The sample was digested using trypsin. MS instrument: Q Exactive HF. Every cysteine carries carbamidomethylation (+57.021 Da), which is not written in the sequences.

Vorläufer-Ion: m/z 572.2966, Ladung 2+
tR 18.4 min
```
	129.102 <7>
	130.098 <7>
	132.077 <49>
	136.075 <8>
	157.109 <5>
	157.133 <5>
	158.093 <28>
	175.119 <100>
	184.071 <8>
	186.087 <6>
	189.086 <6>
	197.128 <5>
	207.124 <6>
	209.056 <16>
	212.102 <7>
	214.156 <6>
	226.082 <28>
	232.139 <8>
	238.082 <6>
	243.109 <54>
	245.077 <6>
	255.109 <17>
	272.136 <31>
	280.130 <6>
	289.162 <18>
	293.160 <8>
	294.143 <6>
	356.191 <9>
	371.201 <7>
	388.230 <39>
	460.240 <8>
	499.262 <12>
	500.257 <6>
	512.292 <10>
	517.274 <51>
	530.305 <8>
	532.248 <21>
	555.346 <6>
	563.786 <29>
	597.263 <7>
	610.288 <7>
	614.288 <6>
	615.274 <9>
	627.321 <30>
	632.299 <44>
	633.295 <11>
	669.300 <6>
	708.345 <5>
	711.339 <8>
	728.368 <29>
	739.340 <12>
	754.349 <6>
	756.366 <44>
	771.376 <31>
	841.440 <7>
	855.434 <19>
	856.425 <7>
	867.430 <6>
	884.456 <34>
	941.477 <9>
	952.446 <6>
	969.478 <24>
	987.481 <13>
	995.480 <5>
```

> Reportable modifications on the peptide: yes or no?
No, nothing to report.

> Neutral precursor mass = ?
Take the m/z, subtract 1.00728, multiply what remains by 2, and you get 1142.579 Da.

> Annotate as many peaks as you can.
175.119,y_1
289.162,y_2
388.230,y_3
517.274,y_4
632.299,y_5
243.109,b_2
356.191,b_3
512.292,b_4
627.321,b_5
756.366,b_6
855.434,b_7
969.478,b_8
157.109,y_1-H2O
158.093,y_1-NH3
272.136,y_2-NH3
371.201,y_3-NH3
499.262,y_4-H2O
614.288,y_5-H2O
615.274,y_5-NH3
771.376,y_6-NH3
884.456,y_7-NH3
226.082,b_2-NH3
739.340,b_6-NH3
952.446,b_8-NH3
728.368,a_6
941.477,a_8
563.786,precursor-NH3 2+
245.077,internal-DE

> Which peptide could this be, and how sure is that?
NQLRDEVNR - 99%

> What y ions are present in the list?
y1, y2, y3, y4 and y5.

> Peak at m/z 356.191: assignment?
The peak at m/z 356.191 comes from b_3, that is, the first 3 residues (NQL), charge 1+.

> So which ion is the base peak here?
The signal at m/z 175.119 corresponds to y_1, namely the last residue (R), charge 1+.